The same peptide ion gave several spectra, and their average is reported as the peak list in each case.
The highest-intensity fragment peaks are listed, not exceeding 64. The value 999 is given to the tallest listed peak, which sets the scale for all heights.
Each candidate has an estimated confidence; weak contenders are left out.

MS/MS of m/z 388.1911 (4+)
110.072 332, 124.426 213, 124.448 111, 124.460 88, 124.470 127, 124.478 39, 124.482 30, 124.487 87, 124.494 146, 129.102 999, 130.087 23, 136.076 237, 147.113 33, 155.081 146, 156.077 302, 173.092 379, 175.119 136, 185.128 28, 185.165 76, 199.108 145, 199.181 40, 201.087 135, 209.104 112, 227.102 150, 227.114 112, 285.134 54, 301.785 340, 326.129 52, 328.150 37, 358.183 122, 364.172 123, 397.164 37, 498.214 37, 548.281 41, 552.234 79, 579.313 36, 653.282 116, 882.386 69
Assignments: 156.077 [y1 +H]; 227.114 [y2 +A]; 364.172 [y3 +H]; 552.234 [y5 +GM]; 653.282 [y6 +T]; 882.386 [y8 +TQ]; 201.087 [b2 +AE]; 209.104 [y2-H2O]; 173.092 [a2]; 326.129 [internal GMH]; 328.150 [internal PET]; 397.164 [internal GMHA]; 110.072 [Imm-H]
Ranking:
1) AELKPETQTGMHAH: very strong, 99%
Formula: C65H104N20O22S; Theoretical neutral mass: 1548.7355 Da; Matched intensity: 35%; Protein: 4-hydroxy-2-oxovalerate aldolase (mhpE, P51020); Residues: 186-199; Order not shown by the fragments: A1-E2, L3-E6, T7-Q8, G10-M11

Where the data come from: Organism(s): Escherichia coli. Fragmentation was carried out by HCD.